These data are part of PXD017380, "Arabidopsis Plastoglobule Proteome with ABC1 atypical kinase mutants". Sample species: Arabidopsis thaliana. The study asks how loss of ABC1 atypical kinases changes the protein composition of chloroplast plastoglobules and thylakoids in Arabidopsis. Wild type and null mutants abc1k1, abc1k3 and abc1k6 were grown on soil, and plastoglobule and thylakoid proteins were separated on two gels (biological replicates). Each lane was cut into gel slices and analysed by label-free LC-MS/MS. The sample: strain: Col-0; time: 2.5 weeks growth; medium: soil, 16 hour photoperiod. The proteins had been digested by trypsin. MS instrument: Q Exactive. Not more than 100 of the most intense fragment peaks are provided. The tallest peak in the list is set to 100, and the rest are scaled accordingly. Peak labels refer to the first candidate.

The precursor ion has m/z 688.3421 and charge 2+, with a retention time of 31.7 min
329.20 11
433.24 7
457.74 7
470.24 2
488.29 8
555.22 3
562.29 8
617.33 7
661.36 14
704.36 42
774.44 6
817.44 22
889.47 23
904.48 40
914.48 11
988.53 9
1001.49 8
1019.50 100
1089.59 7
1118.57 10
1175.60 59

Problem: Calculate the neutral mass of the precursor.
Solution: In daltons, 1374.670, from (m/z − 1.00728) × 2.

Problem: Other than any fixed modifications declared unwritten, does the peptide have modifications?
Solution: Nope.

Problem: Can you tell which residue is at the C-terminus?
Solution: R, that is, arginine.

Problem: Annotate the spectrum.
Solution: 488.29: y4+, 617.33: y5+, 704.36: y6+, 817.44: y7+, 904.48: y8+, 1001.49: y9-H2O+, 1019.50: y9+, 1118.57: y10+, 1175.60: y11+

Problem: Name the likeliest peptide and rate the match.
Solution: AEGVDSLSEAELR [secure, 99%]

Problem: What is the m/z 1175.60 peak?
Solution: m/z 1175.60 represents y11+, namely the last 11 residues (GVDSLSEAELR), charge 1+.